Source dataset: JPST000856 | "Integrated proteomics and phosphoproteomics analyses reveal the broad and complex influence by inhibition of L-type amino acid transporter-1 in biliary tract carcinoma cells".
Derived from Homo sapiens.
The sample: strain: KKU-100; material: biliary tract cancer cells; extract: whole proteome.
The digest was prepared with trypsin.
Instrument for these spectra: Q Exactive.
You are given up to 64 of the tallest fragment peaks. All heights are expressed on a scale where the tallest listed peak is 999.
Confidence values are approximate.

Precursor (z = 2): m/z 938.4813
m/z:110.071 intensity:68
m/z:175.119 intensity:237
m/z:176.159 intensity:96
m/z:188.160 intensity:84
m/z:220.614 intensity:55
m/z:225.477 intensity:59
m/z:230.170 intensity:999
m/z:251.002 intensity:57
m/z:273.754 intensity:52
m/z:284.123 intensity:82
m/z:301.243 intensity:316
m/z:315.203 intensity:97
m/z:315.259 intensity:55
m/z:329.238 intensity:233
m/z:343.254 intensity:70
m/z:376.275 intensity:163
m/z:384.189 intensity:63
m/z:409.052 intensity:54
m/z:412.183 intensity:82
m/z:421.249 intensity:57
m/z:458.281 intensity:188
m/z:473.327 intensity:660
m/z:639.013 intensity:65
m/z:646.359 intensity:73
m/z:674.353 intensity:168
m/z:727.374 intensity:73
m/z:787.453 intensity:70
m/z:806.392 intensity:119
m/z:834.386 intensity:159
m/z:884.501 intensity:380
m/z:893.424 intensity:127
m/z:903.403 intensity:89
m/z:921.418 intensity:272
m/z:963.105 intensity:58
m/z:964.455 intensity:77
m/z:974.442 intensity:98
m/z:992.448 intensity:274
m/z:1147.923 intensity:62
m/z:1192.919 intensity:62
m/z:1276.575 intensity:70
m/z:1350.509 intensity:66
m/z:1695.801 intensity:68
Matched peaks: 376.275 y1; 473.327 y2; 787.453 y5; 884.501 y6; 329.238 b1; 458.281 b2; 674.353 b4; 834.386 b5; 921.418 b6; 992.448 b7; 903.403 b6-H2O; 974.442 b7-H2O; 301.243 a1; 646.359 a4; 806.392 a5; 893.424 a6; 964.455 a7; 284.123 internal PGE; 412.183 internal PGEQ; 230.170 tag ion
Candidates, best first:
1. [TMT6plex]-VESEC[Carbamidomethyl]SAPGEQPK[TMT6plex] | almost certain, 99%
PTMs: a TMT 6/10/11-plex tag on the N-terminus, carbamidomethylation on C5 and a TMT 6/10/11-plex tag on K13 | Molecular formula: C73[13C]8H132N18[15N]2O28S | Theoretical neutral mass: 1874.9450 Da | Source protein: Sodium bicarbonate cotransporter 3 (SLC4A7, Q9Y6M7)